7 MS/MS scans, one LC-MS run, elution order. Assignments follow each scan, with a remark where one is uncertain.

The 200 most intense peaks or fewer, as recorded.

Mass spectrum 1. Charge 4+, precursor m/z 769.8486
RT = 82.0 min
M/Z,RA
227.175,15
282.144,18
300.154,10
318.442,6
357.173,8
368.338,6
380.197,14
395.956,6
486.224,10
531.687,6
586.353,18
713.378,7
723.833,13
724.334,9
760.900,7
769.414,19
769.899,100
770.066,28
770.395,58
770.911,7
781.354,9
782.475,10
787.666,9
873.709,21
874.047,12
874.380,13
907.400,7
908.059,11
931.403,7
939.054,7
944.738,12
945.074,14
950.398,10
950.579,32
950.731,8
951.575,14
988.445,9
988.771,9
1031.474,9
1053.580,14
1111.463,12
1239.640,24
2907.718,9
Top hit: LLETPYHC[Carbamidomethyl]EAGAATDAEATEADGADGRQR isolated at M+1
Certainty: high, 90%
Modified residues: carbamidomethylation on C8
Elemental formula: C125H195N39O50S
Bond coverage: 9 of 28
From protein: Protein adenylyltransferase SelO, mitochondrial (SELENOO, Q9BVL4)
Peaks accounted for: 380.20 [y7^2]; 723.83 [y14^2]; 781.35 [y15^2 +D]; 931.40 [y19^2]; 1031.47 [y21^2 +EA]; 1111.46 [y22^2 +C[Carbamidomethyl]]; 873.71 [y25^3 +PYH]; 907.40 [y26^3 +T]; 950.40 [y27^3 +E]; 227.18 [b2 +LL]; 724.33 [y14^2 M+1]; 874.05 [y25^3 M+1]; 874.38 [y25^3 M+2]; 950.73 [y27^3 M+1]

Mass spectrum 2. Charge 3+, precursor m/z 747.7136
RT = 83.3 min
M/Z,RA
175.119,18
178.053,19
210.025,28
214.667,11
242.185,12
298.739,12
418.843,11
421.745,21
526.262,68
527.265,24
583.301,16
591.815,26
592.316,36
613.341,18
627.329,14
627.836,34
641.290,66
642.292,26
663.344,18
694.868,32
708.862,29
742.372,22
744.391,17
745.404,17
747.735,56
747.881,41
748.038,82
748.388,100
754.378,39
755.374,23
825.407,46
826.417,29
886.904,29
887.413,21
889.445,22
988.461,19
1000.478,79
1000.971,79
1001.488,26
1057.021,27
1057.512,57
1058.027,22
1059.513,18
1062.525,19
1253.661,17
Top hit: KLNIARNEQDAYAIN[Deamidated]SYTR
Certainty: very high, 99%
Modified residues: deamidation on N15
Elemental formula: C96H153N29O33
Error: +0.2 ppm
Bond coverage: 10 of 18
From protein: Acetyl-CoA acetyltransferase, mitochondrial (ACAT1, P24752)
Peaks accounted for: 175.12 [y1 +R]; 526.26 [y4 +SYT]; 641.29 [y5 +N[Deamidated]]; 754.38 [y6 +I]; 825.41 [y7 +A]; 988.46 [y8 +Y]; 1059.51 [y9 +A]; 886.90 [y15^2]; 1000.48 [y17^2 +NI]; 1057.02 [y18^2 +L]; 242.19 [b2 +KL]; 591.82 [b10^2]; 1253.66 [b11 +A]; 627.33 [b11^2]; 708.86 [b12^2 +Y]; 744.39 [b13^2 +A]; 583.30 [b10-NH3^2]; 527.27 [y4 M+1]; 592.32 [b10^2 M+1]; 642.29 [y5 M+1]; 826.42 [y7 M+1]; 887.41 [y15^2 M+1]; 1000.97 [y17^2 M+1]

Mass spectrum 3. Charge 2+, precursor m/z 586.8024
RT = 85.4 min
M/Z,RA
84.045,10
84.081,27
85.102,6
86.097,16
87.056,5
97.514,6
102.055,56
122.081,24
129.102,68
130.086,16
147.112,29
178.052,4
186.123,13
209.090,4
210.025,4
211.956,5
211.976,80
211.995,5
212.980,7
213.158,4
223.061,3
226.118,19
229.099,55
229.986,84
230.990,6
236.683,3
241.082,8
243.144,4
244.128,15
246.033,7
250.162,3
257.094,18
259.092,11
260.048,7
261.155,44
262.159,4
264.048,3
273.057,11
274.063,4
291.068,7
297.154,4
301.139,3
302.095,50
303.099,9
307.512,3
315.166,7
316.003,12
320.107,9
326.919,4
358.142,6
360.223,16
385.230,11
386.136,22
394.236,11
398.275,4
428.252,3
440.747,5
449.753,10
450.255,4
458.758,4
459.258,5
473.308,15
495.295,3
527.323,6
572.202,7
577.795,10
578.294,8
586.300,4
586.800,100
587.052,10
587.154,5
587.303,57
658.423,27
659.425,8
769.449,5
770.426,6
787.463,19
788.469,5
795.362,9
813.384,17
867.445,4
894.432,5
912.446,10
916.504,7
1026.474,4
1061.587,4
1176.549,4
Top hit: C[Pyro-carbamidomethyl]LEEGKLVNK
Certainty: moderate, 75%
Other possibilities: other - very low, 25%
Peaks accounted for: 147.11 [y1 +K]; 261.16 [y2 +N]; 360.22 [y3 +V]; 473.31 [y4 +L]; 658.42 [y6 +GK]; 787.46 [y7 +E]; 394.24 [y7^2]; 916.50 [y8 +E]; 458.76 [y8^2]; 257.09 [b2 +C[Pyro-carbamidomethyl]L]; 386.14 [b3 +E]; 572.20 [b5 +EG]; 813.38 [b7 +KL]; 912.45 [b8 +V]; 129.10 [y1-H2O]; 130.09 [y1-NH3]; 243.14 [y2-H2O]; 244.13 [y2-NH3]; 769.45 [y7-H2O]; 385.23 [y7-H2O^2]; 449.75 [y8-H2O^2]; 795.36 [b7-H2O]; 894.43 [b8-H2O]; 229.10 [a2]; 358.14 [a3]; 577.80 [precursor-H2O^2]; 586.80 [precursor^2]; 186.12 [internal-GK]; 213.16 [internal-LV]; 241.08 [internal-EE-H2O]; 259.09 [internal-EE]; 297.15 [internal-EGK-H2O]; 315.17 [internal-EGK]; 398.28 [internal-GKLV]; 428.25 [internal-EGKL]; 84.05 [E-H2O immonium]; 84.08 [K-NH3 immonium]; 86.10 [L/I immonium]; 87.06 [N immonium]; 102.06 [E immonium]; 262.16 [y2 M+1]; 450.26 [y8-H2O^2 M+1]; 578.29 [precursor-H2O^2 M+1]; 587.30 [precursor^2 M+1]; 659.43 [y6 M+1]; 788.47 [y7 M+1]

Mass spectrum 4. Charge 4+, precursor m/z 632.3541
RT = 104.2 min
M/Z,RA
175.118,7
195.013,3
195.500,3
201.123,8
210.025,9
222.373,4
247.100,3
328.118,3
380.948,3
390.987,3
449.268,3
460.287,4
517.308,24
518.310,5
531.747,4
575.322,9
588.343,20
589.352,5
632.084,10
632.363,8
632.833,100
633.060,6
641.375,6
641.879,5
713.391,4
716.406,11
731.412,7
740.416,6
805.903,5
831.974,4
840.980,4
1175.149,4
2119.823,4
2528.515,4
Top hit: SLLSSASATVGHGLTAVKEKAGATLR isolated at M+1
Certainty: low, 60%
Other possibilities: other - low, 40%
Peaks accounted for: 175.12 [y1 +R]; 460.29 [y4 +ATL]; 517.31 [y5 +G]; 588.34 [y6 +A]; 201.12 [b2 +SL]; 518.31 [y5 M+1]; 589.35 [y6 M+1]

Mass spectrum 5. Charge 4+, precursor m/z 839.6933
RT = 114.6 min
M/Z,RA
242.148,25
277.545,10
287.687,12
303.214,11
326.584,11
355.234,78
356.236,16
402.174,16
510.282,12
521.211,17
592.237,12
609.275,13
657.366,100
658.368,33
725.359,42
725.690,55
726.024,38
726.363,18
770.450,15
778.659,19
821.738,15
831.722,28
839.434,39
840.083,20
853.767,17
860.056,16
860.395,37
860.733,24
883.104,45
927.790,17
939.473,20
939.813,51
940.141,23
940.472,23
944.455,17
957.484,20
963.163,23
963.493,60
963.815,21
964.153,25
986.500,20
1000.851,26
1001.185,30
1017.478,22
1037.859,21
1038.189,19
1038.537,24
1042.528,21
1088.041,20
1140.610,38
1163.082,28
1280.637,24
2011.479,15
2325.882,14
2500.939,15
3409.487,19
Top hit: LLQIAGISPHGNALGASMQ[Deamidated]QQVNQQIPQEKR
Certainty: very low, 30%
Other possibilities: LLQIAGISPHGNALGASMQQ[Deamidated]QVNQQIPQEKR - very low, 30%; LLQIAGISPHGNALGASMQQQ[Deamidated]VNQQIPQEKR - very low, 25%; other - very low, 15%
From protein: ATP-dependent clpX-like chaperone, mitochondrial (CLPX, O76031)
Peaks accounted for for the first candidate: 303.21 [y2 +KR]; 657.37 [y5 +PQE]; 770.45 [y6 +I]; 1140.61 [y9 +NQQ]; 957.48 [y16^2]; 1042.53 [y18^2 +LG]; 821.74 [y22^3]; 1280.64 [y23^2 +P]; 883.10 [y24^3 +S]; 939.81 [y26^3 +GI]; 963.49 [y27^3 +A]; 355.23 [b3 +LLQ]; 986.50 [b20-NH3^2]; 242.15 [internal-LQ]; 356.24 [b3 M+1]; 658.37 [y5 M+1]; 940.14 [y26^3 M+1]; 940.47 [y26^3 M+2]

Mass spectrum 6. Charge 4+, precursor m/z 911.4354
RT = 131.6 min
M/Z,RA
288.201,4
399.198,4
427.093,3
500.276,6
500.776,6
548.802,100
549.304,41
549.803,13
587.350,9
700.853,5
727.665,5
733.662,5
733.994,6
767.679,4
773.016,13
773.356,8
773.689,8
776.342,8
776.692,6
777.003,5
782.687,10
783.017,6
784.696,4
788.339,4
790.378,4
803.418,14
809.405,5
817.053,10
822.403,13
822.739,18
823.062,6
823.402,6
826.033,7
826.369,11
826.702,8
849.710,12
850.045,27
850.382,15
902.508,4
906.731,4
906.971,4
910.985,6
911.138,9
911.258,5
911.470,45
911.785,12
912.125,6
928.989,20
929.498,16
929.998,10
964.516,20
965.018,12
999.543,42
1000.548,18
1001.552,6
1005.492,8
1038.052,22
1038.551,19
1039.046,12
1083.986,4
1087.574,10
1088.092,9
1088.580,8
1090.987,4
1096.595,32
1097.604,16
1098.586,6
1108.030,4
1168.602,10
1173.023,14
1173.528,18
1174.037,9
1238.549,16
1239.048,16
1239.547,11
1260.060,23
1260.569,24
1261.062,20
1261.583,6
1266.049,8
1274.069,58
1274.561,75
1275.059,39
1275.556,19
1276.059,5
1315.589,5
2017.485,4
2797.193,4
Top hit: ATSLGRPEEEEDELAHRCSSFMAPPVTDLGELR
Certainty: high, 90%
Modified residues: none
Elemental formula: C153H244N44O55S2
Error: +1.0 ppm
Bond coverage: 7 of 32
From protein: Oxygen-dependent coproporphyrinogen-III oxidase, mitochondrial (CPOX, P36551)
Peaks accounted for: 288.20 [y2 +LR]; 587.35 [y5 +LGE]; 803.42 [y7 +TD]; 999.54 [y9 +PV]; 500.28 [y9^2]; 1096.60 [y10 +P]; 548.80 [y10^2]; 1173.02 [b21^2]; 1238.55 [b22^2 +M]; 826.03 [b22^3]; 1274.07 [b23^2 +A]; 849.71 [b23^3]; 1090.99 [b20-NH3^2]; 500.78 [y9^2 M+1]; 549.30 [y10^2 M+1]; 549.80 [y10^2 M+2]; 826.37 [b22^3 M+1]; 826.70 [b22^3 M+2]; 850.05 [b23^3 M+1]; 850.38 [b23^3 M+2]; 1000.55 [y9 M+1]; 1001.55 [y9 M+2]; 1097.60 [y10 M+1]; 1173.53 [b21^2 M+1]; 1174.04 [b21^2 M+2]; 1239.05 [b22^2 M+1]; 1239.55 [b22^2 M+2]; 1274.56 [b23^2 M+1]; 1275.06 [b23^2 M+2]; 1275.56 [b23^2 M+3]

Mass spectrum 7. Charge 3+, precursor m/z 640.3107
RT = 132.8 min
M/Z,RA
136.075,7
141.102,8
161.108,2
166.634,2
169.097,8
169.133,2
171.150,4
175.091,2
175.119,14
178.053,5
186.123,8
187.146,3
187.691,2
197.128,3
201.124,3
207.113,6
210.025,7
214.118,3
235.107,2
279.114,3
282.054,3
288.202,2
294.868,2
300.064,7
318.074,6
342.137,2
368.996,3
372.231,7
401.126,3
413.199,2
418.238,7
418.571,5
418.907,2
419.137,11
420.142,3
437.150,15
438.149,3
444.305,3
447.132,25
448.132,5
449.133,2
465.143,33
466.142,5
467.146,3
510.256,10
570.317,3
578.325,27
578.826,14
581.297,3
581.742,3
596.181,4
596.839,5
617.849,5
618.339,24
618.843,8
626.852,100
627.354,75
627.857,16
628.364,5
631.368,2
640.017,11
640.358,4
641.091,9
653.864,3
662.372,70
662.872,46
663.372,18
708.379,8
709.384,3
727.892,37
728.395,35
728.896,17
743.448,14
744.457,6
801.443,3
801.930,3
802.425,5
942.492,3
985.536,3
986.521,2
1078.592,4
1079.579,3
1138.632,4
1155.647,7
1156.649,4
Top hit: C[Pyro-carbamidomethyl]SSFMAPPVTDLGELRR
Certainty: moderate, 70%
Other possibilities: other - very low, 30%
Peaks accounted for: 175.12 [y1 +R]; 444.31 [y3 +LR]; 743.45 [y6 +LGE]; 372.23 [y6^2]; 1155.65 [y10]; 578.33 [y10^2]; 626.85 [y11^2 +P]; 662.37 [y12^2 +A]; 727.89 [y13^2 +M]; 318.07 [b3 +C[Pyro-carbamidomethyl]SS]; 465.14 [b4 +F]; 596.18 [b5 +M]; 942.49 [y8-NH3]; 617.85 [y11-H2O^2]; 618.34 [y11-NH3^2]; 653.86 [y12-NH3^2]; 300.06 [b3-H2O]; 447.13 [b4-H2O]; 437.15 [a4]; 141.10 [internal-AP-CO]; 169.10 [internal-AP]; 169.13 [internal-PV-CO]; 197.13 [internal-PV]; 201.12 [internal-VT]; 207.11 [internal-SF-CO]; 235.11 [internal-SF]; 279.11 [internal-FM]; 413.20 [internal-PVTD]; 510.26 [internal-PPVTD]; 438.15 [a4 M+1]; 448.13 [b4-H2O M+1]; 449.13 [b4-H2O M+2]; 466.14 [b4 M+1]; 467.15 [b4 M+2]; 578.83 [y10^2 M+1]; 618.84 [y11-NH3^2 M+1]; 627.35 [y11^2 M+1]; 627.86 [y11^2 M+2]; 628.36 [y11^2 M+3]; 662.87 [y12^2 M+1]; 663.37 [y12^2 M+2]; 728.40 [y13^2 M+1]; 728.90 [y13^2 M+2]; 744.46 [y6 M+1]; 1156.65 [y10 M+1]

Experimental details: Species listed for the study: Homo sapiens and Mus musculus. Proteins were digested with trypsin. Note that the instrument was Q Exactive.